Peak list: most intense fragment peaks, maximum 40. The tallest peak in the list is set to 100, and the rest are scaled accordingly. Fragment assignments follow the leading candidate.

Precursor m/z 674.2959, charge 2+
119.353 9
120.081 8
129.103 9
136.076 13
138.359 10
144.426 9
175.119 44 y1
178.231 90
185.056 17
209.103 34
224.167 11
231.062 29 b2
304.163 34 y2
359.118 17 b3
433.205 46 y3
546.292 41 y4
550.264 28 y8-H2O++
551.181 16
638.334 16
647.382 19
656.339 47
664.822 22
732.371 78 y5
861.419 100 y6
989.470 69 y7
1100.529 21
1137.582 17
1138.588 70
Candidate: DDQQEWLEER, firm
PTMs: none
Molecular formula: C56H82N16O23
Calculated monoisotopic mass: 1346.5739 Da
Share of listed intensity explained: 53%

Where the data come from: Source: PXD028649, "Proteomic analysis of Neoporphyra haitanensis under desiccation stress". organism=Pyropia haitanensis. Sample conditions: material: thalli; treatment: hydrated (control). Protein digestion was performed with trypsin. Run on Orbitrap Fusion Lumos, fragmented with HCD.